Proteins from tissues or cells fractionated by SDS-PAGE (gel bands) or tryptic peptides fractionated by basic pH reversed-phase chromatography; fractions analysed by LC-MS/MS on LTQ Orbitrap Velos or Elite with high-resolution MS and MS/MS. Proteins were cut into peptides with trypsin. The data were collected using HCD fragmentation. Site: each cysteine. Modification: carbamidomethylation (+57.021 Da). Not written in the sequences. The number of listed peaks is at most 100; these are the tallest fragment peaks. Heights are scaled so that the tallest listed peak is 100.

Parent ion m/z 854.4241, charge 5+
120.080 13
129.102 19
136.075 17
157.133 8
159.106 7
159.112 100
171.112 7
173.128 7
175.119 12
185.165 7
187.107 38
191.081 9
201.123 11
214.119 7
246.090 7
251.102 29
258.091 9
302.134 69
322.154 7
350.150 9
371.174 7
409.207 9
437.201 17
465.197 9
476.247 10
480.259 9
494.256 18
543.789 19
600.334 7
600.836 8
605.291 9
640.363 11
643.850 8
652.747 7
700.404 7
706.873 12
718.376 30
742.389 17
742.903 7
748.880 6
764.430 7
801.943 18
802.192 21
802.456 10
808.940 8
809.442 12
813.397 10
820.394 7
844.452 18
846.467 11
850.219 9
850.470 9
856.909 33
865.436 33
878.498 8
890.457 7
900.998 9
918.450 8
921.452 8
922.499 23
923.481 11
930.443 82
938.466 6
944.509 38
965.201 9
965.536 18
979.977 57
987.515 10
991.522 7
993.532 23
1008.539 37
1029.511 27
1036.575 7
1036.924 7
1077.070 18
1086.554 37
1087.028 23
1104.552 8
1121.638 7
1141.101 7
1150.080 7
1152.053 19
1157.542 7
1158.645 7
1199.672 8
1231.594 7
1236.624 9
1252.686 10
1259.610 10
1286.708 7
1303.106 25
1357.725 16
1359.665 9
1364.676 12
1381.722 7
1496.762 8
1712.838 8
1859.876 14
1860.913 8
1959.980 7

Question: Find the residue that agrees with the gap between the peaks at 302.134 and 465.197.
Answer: Subtraction gives 163.063, which matches the residue mass of tyrosine (Y) (163.063).

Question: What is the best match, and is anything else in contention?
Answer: SVDYPCLLRPSYVLSGSAMNVVFSEDEMKKFLEEATR [99%]

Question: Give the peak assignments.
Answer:
- a2+, 159.11
- y15++, 930.44
- b3+, 302.13
- y16++, 979.98
- b2+, 187.11
- y18++, 1086.55
- y14++, 856.91
- y7+, 865.44
- y6+, 718.38
- int(SY), 251.10
- y17++, 1029.51
- y23++, 1303.11
- y8+, 993.53
- y19++, 1152.05
- a4+, 437.20
- imm(Y), 136.08
- y15+, 1859.88
- imm(F), 120.08
- y11-NH3+, 1364.68
- y1+, 175.12
- int(PCLLR), 640.36
- int(LS), 201.12
- y4+, 476.25
- y22++, 1259.61
- y13++, 813.40
- y10+, 1252.69
- y5+, 605.29
- y24++, 1359.67
- int(PC), 258.09
- b4+, 465.20
- y14+, 1712.84
- y15-H2O++, 921.45
- y12+, 1496.76
- b9+, 1104.55
- y9+, 1121.64
- int(MN), 246.09
- int(NV), 214.12
- int(PCL), 371.17
- int(LS-CO), 173.13
- y11+, 1381.72
- y12++, 748.88

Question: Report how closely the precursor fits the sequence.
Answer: Taking 854.4201 as the calculated m/z, the error equals +4.7 ppm.